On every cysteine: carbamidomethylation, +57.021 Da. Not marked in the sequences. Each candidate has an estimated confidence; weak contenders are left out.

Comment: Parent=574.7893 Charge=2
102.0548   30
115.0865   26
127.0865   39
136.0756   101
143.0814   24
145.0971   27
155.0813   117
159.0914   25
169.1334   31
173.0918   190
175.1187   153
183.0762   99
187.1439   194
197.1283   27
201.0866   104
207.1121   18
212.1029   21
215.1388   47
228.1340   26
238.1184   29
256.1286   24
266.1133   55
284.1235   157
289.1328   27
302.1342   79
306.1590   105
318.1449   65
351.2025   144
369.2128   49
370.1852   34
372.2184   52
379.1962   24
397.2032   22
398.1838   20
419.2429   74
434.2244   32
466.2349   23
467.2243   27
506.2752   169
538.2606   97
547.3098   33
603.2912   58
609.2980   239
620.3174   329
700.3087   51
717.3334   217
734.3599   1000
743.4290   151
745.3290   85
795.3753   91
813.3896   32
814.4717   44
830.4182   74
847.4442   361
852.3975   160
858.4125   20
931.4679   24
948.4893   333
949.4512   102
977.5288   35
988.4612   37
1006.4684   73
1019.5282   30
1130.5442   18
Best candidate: EATLNNSLMR [0.99]
Modifications: none; Chemical formula: C46H81N15O17S; Monoisotopic mass: 1147.5656 Da; Error: -1.3 ppm; Intensity explained: 64%; Backbone bonds with an ion: 9 of 9; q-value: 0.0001; Precursor neutral mass: 1147.564 Da
Assignments: 175.1187 -> y1; 306.1590 -> y2; 419.2429 -> y3; 506.2752 -> y4; 620.3174 -> y5; 734.3599 -> y6; 847.4442 -> y7; 948.4893 -> y8; 1019.5282 -> y9; 201.0866 -> b2; 302.1342 -> b3; 289.1328 -> y2-NH3; 603.2912 -> y5-NH3; 717.3334 -> y6-NH3; 830.4182 -> y7-NH3; 931.4679 -> y8-NH3; 466.2349 -> y8-NH3(2+); 183.0762 -> b2-H2O; 284.1235 -> b3-H2O; 397.2032 -> b4-H2O; 102.0548 -> a1; 173.0918 -> a2; 187.1439 -> TL-CO internal; 197.1283 -> TL-H2O internal; 215.1388 -> TL internal; 228.1340 -> LN internal

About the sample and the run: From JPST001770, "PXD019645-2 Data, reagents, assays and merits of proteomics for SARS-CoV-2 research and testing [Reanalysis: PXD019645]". Proteins were cut into peptides with trypsin. Spectra from Orbitrap Fusion Lumos.